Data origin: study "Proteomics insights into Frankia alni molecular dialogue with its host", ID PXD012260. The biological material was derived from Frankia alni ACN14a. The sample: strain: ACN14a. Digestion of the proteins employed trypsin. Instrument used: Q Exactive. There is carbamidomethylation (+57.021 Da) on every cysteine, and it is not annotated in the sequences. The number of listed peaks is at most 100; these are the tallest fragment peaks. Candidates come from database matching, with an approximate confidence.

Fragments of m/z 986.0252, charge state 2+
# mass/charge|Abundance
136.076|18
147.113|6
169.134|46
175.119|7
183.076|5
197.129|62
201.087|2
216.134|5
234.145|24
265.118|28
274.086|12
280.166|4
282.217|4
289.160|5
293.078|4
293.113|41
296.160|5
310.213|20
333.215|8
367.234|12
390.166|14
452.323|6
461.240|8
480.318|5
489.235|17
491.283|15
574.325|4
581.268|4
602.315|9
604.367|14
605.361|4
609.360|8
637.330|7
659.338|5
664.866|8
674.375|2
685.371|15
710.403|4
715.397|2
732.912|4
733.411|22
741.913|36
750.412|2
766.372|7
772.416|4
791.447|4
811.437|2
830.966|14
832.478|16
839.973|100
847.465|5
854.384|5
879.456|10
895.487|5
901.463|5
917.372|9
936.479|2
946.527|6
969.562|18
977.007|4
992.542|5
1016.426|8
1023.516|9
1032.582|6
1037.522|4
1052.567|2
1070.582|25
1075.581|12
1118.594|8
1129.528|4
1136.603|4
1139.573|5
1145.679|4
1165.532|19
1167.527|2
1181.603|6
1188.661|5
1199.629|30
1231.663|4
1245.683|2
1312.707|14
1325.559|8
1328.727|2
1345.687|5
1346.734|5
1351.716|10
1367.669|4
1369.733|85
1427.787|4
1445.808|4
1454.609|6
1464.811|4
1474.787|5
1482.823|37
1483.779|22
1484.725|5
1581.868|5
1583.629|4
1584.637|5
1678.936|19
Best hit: YEPVIGLETHVELGTVSK (0.99)
Modifications: none | Formula: C89H143N21O29 | Share of listed intensity explained: 71% | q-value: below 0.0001 | Source protein: Aspartyl/glutamyl-tRNA(Asn/Gln) amidotransferase subunit B (gatB, Q0RDI4) | Position in protein: 20-37 | Observed mass: 1970.036 Da
Interpreted peaks: 136.08 is imm Y, 147.11 is y1, 169.13 is PV-CO internal, 197.13 is PV internal, 216.13 is y2-H2O, 234.15 is y2, 265.12 is a2, 293.11 is b2, 310.21 is PVI internal, 333.22 is y3, 367.23 is PVIG internal, 390.17 is b3, 461.24 is a4, 480.32 is PVIGL internal, 489.24 is b4, 491.28 is y5, 574.33 is a5, 602.32 is b5, 604.37 is y6, 609.36 is PVIGLE internal, 659.34 is b6, 685.37 is y13²⁺, 715.40 is y7-H2O, 732.91 is y14-H2O²⁺, 733.41 is y7, 741.91 is y14²⁺, 772.42 is b7, 791.45 is y15²⁺, 830.97 is y16-H2O²⁺, 832.48 is y8, 839.97 is y16²⁺, 895.49 is y17-H2O²⁺, 901.46 is b8, 1052.57 is y10-H2O, 1070.58 is y10, 1139.57 is b10, 1199.63 is y11, 1312.71 is y12, 1351.72 is y13-H2O, 1369.73 is y13, 1464.81 is y14-H2O, 1482.82 is y14, 1678.94 is y16